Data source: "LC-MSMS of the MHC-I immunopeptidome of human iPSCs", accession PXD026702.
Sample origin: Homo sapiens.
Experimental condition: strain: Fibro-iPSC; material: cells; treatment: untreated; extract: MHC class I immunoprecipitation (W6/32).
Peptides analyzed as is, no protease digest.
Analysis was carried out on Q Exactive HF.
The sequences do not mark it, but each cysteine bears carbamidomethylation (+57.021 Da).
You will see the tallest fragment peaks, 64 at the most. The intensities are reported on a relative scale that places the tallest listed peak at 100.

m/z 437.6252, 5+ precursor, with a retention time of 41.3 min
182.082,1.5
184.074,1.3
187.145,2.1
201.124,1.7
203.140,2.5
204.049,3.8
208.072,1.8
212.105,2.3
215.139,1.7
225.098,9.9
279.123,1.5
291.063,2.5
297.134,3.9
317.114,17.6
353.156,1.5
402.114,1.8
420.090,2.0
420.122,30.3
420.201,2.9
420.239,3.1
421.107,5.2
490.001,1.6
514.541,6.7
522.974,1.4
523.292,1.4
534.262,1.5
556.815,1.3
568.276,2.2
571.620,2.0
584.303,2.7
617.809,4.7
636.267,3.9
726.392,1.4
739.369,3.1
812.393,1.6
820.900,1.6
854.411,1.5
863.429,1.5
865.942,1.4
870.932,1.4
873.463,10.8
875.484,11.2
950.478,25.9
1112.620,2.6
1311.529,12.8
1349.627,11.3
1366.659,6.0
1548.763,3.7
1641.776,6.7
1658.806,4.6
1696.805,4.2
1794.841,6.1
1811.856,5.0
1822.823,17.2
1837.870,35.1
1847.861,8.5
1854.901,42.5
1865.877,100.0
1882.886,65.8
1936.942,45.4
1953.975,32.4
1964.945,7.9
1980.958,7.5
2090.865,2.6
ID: SHQKRTPDFHDKYGNAVLA - secure, 99%
Chemical formula: C96H146N30O29
Monoisotopic mass: 2183.0872 Da
Precursor error: +1.1 ppm
Matched intensity: 47%
Protein: Cytochrome c oxidase subunit 7B, mitochondrial (COX7B, P24311)
Location: 25-43
Order not fixed by the main ion series: S1-H2, K4-D8, F9-H10, G14-N15, L18-A19
Peak labels:
203.140	y2
225.098	b2
353.156	b3
617.809	b10^2+
739.369	b12^2+
812.393	b13-NH3^2+
820.900	b13^2+
950.478	b8
1349.627	b11
1794.841	b15-NH3
1811.856	b15
1854.901	a16
1865.877	b16-NH3
1882.886	b16
1964.945	b17-NH3